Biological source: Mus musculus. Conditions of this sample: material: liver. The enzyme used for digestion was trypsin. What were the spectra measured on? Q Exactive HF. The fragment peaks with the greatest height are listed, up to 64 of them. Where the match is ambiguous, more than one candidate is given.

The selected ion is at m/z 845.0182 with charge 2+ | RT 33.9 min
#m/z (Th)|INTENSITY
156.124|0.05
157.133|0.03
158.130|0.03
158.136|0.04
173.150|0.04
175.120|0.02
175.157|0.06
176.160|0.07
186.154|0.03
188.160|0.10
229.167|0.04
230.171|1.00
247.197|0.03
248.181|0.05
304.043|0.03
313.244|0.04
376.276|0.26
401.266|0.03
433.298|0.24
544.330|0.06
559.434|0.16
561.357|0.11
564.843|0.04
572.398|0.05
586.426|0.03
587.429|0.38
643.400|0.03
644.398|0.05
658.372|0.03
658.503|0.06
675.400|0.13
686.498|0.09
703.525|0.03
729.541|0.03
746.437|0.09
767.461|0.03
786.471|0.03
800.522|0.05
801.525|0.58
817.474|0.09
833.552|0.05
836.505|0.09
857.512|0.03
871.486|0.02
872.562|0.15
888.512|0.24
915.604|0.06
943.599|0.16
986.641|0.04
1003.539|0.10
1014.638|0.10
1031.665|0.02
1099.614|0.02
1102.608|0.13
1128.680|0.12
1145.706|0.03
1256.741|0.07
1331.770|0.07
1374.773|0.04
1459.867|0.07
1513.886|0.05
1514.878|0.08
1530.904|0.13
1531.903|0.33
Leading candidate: [+229.1629]-K[+229.1629]VDAAANQGK[+229.1629]
Certainty: 99%
Calculated mass: 1688.0190 Da
Precursor mass error: +1.7 ppm
Share of listed intensity explained: 70%
Bond coverage: 9 of 9
Source protein: Ribosome-binding protein 1 (Rrbp1, Q99PL5)
Organism: Mus musculus
Precursor neutral mass: 1688.022 Da
Residues whose order the peaks leave open: none
Annotated peaks:
* 230.17 = tag ion
* 376.28 = y1
* 433.30 = y2
* 544.33 = y3-NH3
* 559.43 = a1
* 561.36 = y3
* 564.84 = b7++
* 587.43 = b1
* 658.37 = y4-NH3
* 658.50 = a2
* 675.40 = y4
* 686.50 = b2
* 746.44 = y5
* 801.53 = b3
* 817.47 = y6
* 836.51 = precursor-NH3++
* 871.49 = y7-NH3
* 872.56 = b4
* 888.51 = y7
* 915.60 = a5
* 943.60 = b5
* 986.64 = a6
* 1003.54 = y8
* 1014.64 = b6
* 1102.61 = y9
* 1128.68 = b7
* 1256.74 = b8